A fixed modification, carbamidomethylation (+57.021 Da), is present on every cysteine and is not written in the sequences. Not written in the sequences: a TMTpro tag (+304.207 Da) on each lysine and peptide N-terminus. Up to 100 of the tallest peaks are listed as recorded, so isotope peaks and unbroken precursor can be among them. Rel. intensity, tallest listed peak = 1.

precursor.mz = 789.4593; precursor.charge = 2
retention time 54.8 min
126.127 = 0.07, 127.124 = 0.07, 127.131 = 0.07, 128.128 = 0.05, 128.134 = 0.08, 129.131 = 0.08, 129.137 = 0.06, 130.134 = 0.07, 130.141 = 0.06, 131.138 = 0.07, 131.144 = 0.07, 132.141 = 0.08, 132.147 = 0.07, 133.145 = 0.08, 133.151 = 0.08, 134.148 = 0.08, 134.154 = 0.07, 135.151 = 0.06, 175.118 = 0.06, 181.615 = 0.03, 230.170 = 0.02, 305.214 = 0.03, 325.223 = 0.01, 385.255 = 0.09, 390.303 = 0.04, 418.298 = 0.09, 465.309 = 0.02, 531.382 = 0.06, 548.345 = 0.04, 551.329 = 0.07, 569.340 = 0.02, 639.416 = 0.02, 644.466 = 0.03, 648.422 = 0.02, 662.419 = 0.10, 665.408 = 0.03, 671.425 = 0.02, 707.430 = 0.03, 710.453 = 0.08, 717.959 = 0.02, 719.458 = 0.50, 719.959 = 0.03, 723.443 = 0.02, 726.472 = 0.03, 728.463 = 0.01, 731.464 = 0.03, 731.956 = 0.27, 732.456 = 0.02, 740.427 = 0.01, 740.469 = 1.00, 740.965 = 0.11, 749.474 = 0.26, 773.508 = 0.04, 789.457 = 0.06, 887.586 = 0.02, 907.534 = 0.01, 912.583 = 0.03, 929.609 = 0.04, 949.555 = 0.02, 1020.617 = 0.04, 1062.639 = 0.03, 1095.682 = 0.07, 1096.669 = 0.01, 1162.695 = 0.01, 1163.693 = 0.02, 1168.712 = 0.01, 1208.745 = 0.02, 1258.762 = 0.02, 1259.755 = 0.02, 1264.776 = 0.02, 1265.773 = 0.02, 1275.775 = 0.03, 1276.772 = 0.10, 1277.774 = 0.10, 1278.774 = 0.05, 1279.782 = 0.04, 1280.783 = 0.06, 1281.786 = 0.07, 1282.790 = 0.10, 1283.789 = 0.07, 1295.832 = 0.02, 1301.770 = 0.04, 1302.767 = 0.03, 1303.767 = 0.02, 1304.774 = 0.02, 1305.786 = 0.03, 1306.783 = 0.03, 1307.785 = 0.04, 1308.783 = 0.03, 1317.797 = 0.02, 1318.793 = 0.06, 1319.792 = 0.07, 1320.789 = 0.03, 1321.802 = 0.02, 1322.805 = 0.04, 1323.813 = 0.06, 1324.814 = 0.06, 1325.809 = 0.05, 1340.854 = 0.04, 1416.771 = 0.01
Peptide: LLLERPS(ph)PIR - 99%
Theoretical neutral mass: 1576.9027 Da
Precursor error: +0.9 ppm
Explained intensity: 51%
Bonds covered: 7 of 9
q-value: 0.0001
Species: Homo sapiens
Ions assigned:
tag reporter	126.127
tag reporter	127.124
tag reporter	127.131
tag reporter	128.128
tag reporter	128.134
tag reporter	129.131
tag reporter	129.137
tag reporter	130.134
tag reporter	130.141
tag reporter	131.138
tag reporter	131.144
tag reporter	132.141
tag reporter	132.147
tag reporter	133.145
tag reporter	133.151
tag reporter	134.148
tag reporter	134.154
tag reporter	135.151
y1+	175.118
tag ion	305.214
y3+	385.255
a1+	390.303
b1+	418.298
b5++	465.309
b2+	531.382
b7-H3PO4++	548.345
y5-H3PO4+	551.329
b3+	644.466
y6-H3PO4+	707.430
parent-H3PO4++	740.469
parent-H3PO4++ iso1	740.965
b4+	773.508
parent++	789.457
b5-NH3+	912.583
b5+	929.609
y8-H3PO4+	949.555
y9-H3PO4+	1062.639
b7-H3PO4+	1095.682

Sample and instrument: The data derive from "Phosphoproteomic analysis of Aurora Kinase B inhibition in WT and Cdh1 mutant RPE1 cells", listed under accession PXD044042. Taxonomy: Homo sapiens. Conditions of this sample: strain: RPE1; material: cells; tmt mix: wild type and Cdh1 mutant, barasertib and untreated. The digestion used trypsin. The fragmentation method was HCD, and the measurements were made on Orbitrap Eclipse.